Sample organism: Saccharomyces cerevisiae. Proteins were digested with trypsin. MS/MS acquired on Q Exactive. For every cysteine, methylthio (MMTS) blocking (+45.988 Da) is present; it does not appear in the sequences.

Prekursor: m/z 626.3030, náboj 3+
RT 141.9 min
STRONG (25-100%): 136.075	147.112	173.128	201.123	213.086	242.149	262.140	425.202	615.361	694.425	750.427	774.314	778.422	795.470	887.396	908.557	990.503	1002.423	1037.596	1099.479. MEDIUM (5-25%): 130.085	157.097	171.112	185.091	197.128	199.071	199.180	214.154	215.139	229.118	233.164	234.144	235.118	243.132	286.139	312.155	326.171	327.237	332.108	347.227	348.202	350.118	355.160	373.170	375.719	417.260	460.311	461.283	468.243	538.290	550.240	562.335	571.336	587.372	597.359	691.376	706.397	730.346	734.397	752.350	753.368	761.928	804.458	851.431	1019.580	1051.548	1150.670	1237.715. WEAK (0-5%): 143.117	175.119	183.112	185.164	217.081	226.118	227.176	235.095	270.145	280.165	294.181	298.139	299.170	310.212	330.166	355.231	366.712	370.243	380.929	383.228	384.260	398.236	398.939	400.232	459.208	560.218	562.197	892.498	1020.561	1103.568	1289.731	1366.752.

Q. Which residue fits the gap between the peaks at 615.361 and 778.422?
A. The separation is 163.061, consistent with tyrosine (Y) at residue mass 163.063.

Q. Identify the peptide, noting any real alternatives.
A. FLRPTYPDLCSIYDK (almost certain)

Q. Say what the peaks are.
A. {"130.085": "y1-NH3", "136.075": "imm. Y", "147.112": "y1", "233.164": "a2", "262.140": "y2", "326.171": "PDL internal", "332.108": "LCS-H2O internal", "350.118": "LCS internal", "400.232": "b3-NH3", "417.260": "b3", "425.202": "y3", "538.290": "y4", "550.240": "y9²⁺", "562.197": "PDLCS internal", "615.361": "b5", "750.427": "a6", "774.314": "y6", "778.422": "b6", "887.396": "y7", "990.503": "b8", "1002.423": "y8", "1099.479": "y9"}

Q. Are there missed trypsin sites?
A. There are none.

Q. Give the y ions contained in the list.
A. y1, y2, y3, y4, y6, y7, y8 and y9.